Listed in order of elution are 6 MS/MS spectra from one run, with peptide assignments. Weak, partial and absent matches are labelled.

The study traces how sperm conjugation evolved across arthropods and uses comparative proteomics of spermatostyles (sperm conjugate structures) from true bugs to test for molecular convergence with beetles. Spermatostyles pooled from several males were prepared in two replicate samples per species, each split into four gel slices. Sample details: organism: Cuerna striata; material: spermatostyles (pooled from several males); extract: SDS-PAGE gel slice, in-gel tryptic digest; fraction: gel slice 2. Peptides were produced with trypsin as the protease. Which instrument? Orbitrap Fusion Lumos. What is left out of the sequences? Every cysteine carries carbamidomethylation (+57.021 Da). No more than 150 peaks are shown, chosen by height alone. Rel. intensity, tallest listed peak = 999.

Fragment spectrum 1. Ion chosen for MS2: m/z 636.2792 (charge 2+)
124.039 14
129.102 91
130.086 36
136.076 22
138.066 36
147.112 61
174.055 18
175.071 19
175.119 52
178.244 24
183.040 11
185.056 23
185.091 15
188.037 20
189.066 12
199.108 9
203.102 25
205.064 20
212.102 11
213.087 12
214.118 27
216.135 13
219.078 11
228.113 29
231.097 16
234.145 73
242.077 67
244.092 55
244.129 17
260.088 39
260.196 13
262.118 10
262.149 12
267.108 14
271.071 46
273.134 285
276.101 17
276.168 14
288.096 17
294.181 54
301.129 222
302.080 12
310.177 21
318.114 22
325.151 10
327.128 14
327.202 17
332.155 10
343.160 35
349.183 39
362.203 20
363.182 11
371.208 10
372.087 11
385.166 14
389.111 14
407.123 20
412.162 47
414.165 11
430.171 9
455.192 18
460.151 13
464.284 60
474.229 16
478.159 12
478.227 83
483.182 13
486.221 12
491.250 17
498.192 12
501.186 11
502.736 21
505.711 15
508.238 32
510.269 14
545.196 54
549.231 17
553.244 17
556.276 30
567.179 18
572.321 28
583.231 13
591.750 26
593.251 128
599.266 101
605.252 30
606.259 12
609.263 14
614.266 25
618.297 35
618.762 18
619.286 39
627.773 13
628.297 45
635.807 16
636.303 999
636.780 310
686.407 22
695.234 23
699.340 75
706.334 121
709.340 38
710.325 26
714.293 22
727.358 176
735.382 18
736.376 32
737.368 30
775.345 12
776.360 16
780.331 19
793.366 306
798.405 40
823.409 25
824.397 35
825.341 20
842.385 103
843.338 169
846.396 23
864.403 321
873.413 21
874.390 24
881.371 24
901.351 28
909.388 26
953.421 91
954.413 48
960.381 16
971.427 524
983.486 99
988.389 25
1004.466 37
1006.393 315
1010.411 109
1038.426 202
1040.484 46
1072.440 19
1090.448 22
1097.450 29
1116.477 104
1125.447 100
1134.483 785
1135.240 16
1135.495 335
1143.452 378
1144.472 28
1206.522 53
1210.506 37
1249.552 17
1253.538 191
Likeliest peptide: unknown
Measured neutral mass: 1270.544 Da

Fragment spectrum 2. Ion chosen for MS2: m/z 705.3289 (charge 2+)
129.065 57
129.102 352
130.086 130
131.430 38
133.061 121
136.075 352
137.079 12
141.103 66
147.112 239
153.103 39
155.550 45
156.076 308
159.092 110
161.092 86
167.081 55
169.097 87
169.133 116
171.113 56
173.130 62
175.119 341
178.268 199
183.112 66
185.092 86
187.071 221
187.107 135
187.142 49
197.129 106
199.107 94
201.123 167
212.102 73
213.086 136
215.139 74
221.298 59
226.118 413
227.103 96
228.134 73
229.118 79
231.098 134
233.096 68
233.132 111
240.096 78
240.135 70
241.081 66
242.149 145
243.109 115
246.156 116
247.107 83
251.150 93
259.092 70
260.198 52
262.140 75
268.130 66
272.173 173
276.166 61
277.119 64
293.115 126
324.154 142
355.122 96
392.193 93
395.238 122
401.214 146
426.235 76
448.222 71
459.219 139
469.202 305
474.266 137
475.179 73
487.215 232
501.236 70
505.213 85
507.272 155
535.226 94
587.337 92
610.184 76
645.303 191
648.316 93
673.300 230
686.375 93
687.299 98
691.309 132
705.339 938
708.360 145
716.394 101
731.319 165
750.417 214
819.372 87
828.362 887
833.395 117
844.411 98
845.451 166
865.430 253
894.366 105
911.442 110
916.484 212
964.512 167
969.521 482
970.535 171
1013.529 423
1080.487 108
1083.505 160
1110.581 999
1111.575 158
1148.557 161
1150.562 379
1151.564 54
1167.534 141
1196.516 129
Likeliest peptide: EEGEVDYIVEAR picked at isotope +1
Confidence in the match: 75%
Measured neutral mass: 1408.643 Da (M+1 peak)
Matched peaks:
mz,ion
136.075,imm Y
137.079,imm Y iso1
175.119,y1
231.098,a2
241.081,b2-H2O
246.156,y2
259.092,b2
474.266,y4
750.417,y6
865.430,y7
964.512,y8
1150.562,y10
1151.564,y10 iso1

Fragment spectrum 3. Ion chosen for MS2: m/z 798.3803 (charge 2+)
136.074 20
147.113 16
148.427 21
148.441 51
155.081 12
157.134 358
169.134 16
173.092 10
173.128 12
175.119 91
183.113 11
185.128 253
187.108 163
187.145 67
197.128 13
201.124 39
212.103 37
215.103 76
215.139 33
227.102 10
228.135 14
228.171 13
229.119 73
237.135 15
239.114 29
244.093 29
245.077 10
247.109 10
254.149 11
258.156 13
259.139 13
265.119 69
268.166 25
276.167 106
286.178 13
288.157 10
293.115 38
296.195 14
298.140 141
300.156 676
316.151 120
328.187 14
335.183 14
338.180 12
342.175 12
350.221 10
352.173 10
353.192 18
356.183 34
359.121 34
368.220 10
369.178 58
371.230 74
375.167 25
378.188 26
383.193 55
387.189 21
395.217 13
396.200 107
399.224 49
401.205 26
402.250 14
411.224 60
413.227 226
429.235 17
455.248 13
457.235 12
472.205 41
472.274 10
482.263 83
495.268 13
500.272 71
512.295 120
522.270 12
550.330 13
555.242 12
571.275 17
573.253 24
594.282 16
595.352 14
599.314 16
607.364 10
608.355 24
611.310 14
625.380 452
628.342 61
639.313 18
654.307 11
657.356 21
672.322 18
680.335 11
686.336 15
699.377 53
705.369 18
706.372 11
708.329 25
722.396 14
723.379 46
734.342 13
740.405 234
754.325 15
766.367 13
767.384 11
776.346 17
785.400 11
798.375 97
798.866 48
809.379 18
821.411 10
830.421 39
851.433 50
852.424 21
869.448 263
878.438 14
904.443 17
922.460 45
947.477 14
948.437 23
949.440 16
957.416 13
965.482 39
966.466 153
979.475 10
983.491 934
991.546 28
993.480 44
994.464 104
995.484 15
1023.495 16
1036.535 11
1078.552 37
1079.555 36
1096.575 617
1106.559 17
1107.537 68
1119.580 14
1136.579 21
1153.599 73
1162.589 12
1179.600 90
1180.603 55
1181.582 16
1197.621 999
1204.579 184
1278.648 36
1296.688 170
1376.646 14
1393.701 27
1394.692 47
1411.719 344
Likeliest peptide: EYVPNYMAPEVQR
Confidence in the match: 75%
Measured neutral mass: 1594.746 Da
Matched peaks:
mz,ion
136.074,imm Y
175.119,y1
265.119,a2
293.115,b2
402.250,y3
594.282,y10-NH3++
611.310,y5-NH3
628.342,y5
699.377,y6
830.421,y7
993.480,y8
1107.537,y9
1204.579,y10

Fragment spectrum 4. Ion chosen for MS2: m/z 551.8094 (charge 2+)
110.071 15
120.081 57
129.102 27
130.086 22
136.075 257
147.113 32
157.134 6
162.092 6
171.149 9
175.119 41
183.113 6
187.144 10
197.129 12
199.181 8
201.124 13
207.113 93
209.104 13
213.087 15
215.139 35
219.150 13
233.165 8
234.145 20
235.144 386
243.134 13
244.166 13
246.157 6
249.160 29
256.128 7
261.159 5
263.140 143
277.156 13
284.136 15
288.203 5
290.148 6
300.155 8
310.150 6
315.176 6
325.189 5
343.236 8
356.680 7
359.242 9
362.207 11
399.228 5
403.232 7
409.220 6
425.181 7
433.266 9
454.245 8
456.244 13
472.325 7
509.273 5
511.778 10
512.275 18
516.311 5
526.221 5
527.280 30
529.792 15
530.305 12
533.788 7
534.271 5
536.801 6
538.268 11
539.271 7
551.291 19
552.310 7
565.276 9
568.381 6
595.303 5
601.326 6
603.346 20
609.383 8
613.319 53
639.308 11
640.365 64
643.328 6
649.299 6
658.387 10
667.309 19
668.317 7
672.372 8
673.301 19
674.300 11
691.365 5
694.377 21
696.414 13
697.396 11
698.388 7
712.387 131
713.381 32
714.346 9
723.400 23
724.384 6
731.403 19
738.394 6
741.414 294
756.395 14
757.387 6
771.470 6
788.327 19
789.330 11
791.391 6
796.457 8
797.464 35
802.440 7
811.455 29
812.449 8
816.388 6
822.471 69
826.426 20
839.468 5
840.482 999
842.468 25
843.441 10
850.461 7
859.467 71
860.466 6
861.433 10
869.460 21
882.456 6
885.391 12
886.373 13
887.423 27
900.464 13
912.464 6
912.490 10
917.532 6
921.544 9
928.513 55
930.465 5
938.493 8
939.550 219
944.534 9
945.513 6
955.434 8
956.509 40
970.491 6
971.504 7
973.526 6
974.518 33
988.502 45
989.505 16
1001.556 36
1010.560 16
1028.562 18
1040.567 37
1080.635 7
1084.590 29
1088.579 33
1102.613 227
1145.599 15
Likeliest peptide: FITKEITTK and a sodium ion in place of a proton (+21.982 Da), position not fixed by the fragments
Confidence in the match: 40%
Measured neutral mass: 1101.604 Da
Matched peaks:
mz,ion
120.081,imm F
129.102,y1-H2O
130.086,y1-NH3
147.113,y1
233.165,a2
261.159,b2
362.207,b3
595.303,y5-H2O
613.319,y5
723.400,y6-H2O
724.384,y6-NH3
741.414,y6
842.468,y7
928.513,a8
938.493,b8-H2O
956.509,b8
1102.613,precursor

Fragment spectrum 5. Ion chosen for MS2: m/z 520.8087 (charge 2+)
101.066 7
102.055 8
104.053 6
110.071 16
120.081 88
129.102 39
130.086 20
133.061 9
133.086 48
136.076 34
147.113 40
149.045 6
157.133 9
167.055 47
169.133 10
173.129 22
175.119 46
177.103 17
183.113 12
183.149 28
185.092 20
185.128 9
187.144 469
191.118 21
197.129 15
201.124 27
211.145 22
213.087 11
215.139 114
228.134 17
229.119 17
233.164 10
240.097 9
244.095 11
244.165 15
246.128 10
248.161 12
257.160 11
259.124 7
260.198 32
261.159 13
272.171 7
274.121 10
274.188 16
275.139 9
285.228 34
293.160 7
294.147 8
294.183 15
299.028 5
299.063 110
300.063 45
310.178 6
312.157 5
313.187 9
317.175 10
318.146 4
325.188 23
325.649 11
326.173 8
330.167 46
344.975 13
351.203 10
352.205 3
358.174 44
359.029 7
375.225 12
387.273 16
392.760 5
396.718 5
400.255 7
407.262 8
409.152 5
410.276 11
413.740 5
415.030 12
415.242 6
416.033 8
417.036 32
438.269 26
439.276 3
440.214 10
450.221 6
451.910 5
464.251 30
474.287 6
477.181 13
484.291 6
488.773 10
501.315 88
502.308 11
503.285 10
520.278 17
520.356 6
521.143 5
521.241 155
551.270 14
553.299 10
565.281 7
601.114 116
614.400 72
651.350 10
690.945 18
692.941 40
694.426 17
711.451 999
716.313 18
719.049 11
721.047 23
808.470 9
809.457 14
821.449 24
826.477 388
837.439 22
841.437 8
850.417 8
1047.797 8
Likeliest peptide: TLDPLNIVR
Confidence in the match: 99%
Mods: none
Cleavages seen: 7 of 8
Measured neutral mass: 1039.603 Da
Matched peaks:
mz,ion
175.119,y1
183.149,internal-PL-CO
185.092,internal-DP-CO
187.144,a2
197.129,b2-H2O
201.124,internal-LD-CO
211.145,internal-PL
213.087,internal-DP
215.139,b2
228.134,internal-LN
229.119,internal-LD
257.160,y2-NH3
274.188,y2
312.157,b3-H2O
325.188,internal-PLN
326.173,internal-LDP
330.167,b3
387.273,y3
413.740,y7++
438.269,internal-PLNI
439.276,internal-PLNI iso1
440.214,internal-DPLN
484.291,y4-NH3
501.315,y4
614.400,y5
694.426,y6-NH3
711.451,y6
808.470,y7-H2O
809.457,y7-NH3
826.477,y7

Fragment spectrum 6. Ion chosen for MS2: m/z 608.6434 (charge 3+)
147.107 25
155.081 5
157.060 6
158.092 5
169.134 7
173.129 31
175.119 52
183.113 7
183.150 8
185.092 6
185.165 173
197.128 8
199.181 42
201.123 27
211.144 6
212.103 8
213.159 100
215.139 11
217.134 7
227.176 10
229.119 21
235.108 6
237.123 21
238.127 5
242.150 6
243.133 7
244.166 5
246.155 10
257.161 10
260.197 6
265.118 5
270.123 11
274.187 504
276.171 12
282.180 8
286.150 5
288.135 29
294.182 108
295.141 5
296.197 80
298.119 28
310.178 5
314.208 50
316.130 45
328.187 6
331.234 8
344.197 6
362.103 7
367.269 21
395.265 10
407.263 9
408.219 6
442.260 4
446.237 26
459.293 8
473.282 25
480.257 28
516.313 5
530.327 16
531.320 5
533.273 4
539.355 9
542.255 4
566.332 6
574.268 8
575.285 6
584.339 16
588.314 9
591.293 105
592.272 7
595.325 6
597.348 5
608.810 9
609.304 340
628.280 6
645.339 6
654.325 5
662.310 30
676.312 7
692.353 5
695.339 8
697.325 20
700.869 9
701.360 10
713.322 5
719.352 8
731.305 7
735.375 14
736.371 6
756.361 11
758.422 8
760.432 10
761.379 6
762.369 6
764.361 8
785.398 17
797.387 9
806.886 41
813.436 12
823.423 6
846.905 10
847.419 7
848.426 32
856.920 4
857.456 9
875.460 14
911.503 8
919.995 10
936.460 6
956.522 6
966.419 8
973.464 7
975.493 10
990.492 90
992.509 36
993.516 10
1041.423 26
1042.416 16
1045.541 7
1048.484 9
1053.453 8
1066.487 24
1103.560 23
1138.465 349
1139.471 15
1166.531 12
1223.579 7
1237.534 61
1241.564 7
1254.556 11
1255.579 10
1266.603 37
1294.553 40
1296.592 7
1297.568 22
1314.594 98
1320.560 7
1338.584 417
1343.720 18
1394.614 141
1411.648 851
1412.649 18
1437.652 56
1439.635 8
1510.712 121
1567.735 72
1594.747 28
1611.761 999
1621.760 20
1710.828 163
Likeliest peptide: IVTVPPFAESVSEGDVR with a sodium ion in place of a proton (+21.982 Da); the site is not settled
Confidence in the match: 90%
Measured neutral mass: 1822.908 Da
Matched peaks:
mz,ion
158.092,y1-NH3
169.134,internal-VP-CO
173.129,internal-VT-CO
175.119,y1
183.113,internal-VT-H2O
185.165,a2
197.128,internal-VP
201.123,internal-VT
213.159,b2
257.161,y2-NH3
274.187,y2
294.182,internal-VPP
296.197,b3-H2O
314.208,b3
395.265,b4-H2O
446.237,y4
662.310,y6
697.325,y13-H2O++
761.379,y7
797.387,y15-H2O++
1045.541,b10-H2O
1053.453,y10-NH3
1296.592,y12-H2O
1297.568,y12-NH3
1314.594,y12
1394.614,y13-NH3
1411.648,y13
1412.649,y13 iso1
1510.712,y14
1594.747,y15-NH3
1611.761,y15
1710.828,y16